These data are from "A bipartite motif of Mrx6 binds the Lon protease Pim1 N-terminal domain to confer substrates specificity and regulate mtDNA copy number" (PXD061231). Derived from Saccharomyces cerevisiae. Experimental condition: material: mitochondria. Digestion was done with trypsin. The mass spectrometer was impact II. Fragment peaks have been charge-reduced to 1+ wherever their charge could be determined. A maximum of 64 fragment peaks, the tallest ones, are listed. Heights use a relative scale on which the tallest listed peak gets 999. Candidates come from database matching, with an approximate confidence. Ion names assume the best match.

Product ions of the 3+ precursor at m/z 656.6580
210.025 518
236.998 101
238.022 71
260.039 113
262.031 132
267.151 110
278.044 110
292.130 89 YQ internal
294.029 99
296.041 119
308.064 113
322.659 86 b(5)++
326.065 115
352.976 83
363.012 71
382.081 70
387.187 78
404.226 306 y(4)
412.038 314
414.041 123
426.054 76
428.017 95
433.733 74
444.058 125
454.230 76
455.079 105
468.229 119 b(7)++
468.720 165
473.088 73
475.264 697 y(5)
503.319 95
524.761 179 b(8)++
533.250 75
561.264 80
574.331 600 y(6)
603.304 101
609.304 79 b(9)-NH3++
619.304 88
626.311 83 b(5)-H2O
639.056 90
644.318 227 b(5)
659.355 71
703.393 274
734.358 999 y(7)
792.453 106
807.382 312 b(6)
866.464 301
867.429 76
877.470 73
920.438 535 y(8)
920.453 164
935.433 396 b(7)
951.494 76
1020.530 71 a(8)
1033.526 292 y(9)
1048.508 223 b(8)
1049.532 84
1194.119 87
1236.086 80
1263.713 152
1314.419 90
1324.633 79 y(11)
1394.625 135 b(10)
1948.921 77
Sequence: MRNELYQLWC[+57.0215]VASAAR - high
Modifications: carbamidomethylation on C10
Precursor error: +0.8 ppm
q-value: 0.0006
Protein: Uncharacterized protein YBR230W-A (YBR230W-A, Q3E762)
Residues whose order the peaks leave open: M1-L5, S13-R16